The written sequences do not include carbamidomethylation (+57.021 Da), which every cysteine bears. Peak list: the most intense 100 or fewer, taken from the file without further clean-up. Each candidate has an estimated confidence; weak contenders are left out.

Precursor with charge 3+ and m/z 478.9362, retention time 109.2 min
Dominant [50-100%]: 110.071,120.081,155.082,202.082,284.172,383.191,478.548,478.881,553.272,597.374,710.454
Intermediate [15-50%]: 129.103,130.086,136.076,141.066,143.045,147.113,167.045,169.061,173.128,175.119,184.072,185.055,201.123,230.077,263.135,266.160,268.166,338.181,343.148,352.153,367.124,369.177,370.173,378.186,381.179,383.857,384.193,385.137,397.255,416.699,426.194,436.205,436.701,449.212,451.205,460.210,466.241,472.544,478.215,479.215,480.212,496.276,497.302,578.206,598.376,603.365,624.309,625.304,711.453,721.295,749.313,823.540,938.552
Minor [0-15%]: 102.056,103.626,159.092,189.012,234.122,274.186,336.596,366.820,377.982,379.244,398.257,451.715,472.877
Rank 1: NDPGIDILSIIHK
Estimated confidence: 99%
Other possibilities: none close
Molecular formula: C64H107N17O20
Precursor mass error: -0.7 ppm
Share of listed intensity explained: 34%
Bonds covered: 7 of 12
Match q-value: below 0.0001
Organism: Bacillus atrophaeus
Observed mass: 1433.787 Da
Peak labels: 110.071: imm. H; 129.103: y1-H2O; 130.086: y1-NH3; 147.113: y1; 202.082: a2; 230.077: b2; 266.160: y2-H2O; 268.166: int PGI; 284.172: y2; 367.124: b4-NH3; 379.244: y3-H2O; 383.191: int DPGI; 384.193: int DPGI 13C; 397.255: y3; 496.276: int PGIDI; 597.374: y5; 598.376: y5 13C; 603.365: y11++; 710.454: y6; 711.453: y6 13C; 823.540: y7

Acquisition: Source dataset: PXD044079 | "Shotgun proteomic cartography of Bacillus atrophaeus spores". The sample is from Bacillus atrophaeus ATCC 9372. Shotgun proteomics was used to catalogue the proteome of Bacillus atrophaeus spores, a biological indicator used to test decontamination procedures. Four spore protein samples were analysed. Protease used: trypsin. The peptides were measured on Q Exactive HF.